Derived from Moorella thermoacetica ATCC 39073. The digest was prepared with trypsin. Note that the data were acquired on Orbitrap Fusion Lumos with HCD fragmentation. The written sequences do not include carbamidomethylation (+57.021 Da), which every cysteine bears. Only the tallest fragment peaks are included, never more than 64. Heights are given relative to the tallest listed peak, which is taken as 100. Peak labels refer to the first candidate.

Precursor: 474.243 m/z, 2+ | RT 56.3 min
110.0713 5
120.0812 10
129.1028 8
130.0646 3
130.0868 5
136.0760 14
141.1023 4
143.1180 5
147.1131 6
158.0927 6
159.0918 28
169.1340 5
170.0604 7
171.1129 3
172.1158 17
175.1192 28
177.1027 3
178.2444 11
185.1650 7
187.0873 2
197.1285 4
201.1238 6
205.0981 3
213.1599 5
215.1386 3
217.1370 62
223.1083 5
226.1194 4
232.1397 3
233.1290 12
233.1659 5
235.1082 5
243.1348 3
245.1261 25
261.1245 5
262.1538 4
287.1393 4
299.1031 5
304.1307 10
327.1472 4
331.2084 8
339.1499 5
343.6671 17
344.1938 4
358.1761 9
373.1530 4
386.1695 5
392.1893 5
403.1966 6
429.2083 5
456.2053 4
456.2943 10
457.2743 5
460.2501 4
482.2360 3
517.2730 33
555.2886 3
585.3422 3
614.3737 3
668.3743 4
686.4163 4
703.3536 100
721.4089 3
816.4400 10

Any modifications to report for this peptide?
None to report.

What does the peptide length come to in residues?
The peptide has 8 residues.

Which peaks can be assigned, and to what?
175.12 [y1], 232.14 [y2], 331.21 [y3], 460.25 [y4], 517.27 [y5], 703.35 [y6], 816.44 [y7], 158.09 [y1-NH3], 343.67 [y6-NH3^2], 217.14 [a2], 373.15 [WGE internal], 159.09 [imm W]

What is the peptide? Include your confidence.
MIWGEVGR
How sure: 0.99

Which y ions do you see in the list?
y1, y2, y3, y4, y5, y6 and y7.

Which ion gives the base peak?
Ion y6 is the peak at m/z 703.3536: the last 6 residues (WGEVGR), charge 1+.

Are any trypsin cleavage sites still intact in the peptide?
No site was missed.

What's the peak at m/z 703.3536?
The ion y6 gives the peak at m/z 703.3536; it corresponds to the last 6 residues (WGEVGR), charge 1+.